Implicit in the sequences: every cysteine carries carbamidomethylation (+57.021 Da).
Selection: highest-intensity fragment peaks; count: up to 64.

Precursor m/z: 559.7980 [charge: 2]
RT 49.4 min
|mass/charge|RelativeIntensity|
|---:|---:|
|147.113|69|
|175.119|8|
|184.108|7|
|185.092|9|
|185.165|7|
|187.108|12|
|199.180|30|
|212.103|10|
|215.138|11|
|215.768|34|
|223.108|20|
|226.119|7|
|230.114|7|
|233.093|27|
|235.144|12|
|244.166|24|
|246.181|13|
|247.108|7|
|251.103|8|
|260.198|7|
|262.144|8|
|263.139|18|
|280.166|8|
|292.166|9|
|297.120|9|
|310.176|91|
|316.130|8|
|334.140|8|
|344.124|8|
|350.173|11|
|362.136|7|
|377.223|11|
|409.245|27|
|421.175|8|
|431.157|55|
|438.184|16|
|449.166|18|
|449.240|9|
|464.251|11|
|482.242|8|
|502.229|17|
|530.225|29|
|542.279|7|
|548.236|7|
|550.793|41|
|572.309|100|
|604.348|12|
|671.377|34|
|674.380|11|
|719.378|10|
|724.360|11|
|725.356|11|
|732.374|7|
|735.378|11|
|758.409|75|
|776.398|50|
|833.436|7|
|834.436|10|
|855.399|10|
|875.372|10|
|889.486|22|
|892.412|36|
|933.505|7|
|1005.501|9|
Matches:
1) QTLGDNIMVK 0.99
Chemical formula: C47H83N13O16S
Calculated monoisotopic mass: 1117.5801 Da
Precursor mass error: +1.2 ppm
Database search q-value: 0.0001
Species: Bos taurus
Neutral mass: 1117.581 Da
Marked peaks: 147.113 = y1 +K, 246.181 = y2 +V, 377.223 = y3 +M, 604.348 = y5 +NI, 719.378 = y6 +D, 776.398 = y7 +G, 889.486 = y8 +L, 230.114 = b2 +QT, 212.103 = b2-H2O, 724.360 = b7-H2O, 855.399 = b8-H2O, 550.793 = precursor-H2O++

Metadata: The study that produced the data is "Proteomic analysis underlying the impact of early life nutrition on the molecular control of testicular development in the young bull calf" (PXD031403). Taxonomy: Bos taurus. Experimental condition: material: testes parenchyma. Digestion protease: trypsin. The instrument was Q Exactive, and the fragmentation method was HCD.